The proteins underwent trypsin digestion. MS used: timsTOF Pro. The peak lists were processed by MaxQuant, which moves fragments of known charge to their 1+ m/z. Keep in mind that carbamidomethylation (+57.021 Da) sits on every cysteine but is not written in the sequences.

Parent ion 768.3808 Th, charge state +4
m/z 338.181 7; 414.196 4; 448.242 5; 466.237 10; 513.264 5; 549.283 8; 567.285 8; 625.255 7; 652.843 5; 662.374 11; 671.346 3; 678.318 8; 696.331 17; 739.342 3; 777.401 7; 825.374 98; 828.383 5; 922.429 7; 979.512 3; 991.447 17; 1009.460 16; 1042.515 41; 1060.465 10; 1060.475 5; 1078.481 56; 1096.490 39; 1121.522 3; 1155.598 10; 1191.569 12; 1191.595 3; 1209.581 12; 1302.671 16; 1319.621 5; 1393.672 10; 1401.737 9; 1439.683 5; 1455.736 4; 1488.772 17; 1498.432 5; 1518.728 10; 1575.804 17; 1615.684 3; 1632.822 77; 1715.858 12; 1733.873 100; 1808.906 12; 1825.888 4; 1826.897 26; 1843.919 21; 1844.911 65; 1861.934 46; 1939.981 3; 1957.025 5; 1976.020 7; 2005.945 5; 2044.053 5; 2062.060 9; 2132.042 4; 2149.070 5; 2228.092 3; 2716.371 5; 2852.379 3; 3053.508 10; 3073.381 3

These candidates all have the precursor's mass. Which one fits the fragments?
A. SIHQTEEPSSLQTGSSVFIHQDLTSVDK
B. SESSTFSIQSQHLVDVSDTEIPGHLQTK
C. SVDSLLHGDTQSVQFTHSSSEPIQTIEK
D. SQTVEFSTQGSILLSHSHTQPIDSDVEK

Candidate A: SIHQTEEPSSLQTGSSVFIHQDLTSVDK.

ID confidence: confident
Assigned peaks: [(1733.873, "y16"), (825.374, "b7"), (1632.822, "y15"), (1844.911, "y17-17"), (1078.481, "b10-18"), (1861.934, "y17"), (1042.515, "y9"), (1096.490, "b10"), (1843.919, "y17-18"), (696.331, "b6"), (1488.772, "y13"), (1575.804, "y14"), (991.447, "b9-18"), (1009.460, "b9"), (1302.671, "y11"), (1715.858, "y16-18"), (1209.581, "b11"), (1191.569, "b11-18"), (662.374, "y6"), (1155.598, "y10"), (466.237, "b4"), (2062.060, "y19"), (1401.737, "y12"), (567.285, "b5"), (549.283, "y5"), (678.318, "b6-18"), (338.181, "b3"), (922.429, "b8"), (777.401, "y7"), (448.242, "y4"), (513.264, "int. PSSLQ"), (2149.070, "y20"), (1319.621, "b12-18"), (2044.053, "y19-18"), (1957.025, "y18-18"), (2132.042, "y20-17"), (739.342, "b14-18^2"), (2852.379, "y26-18")]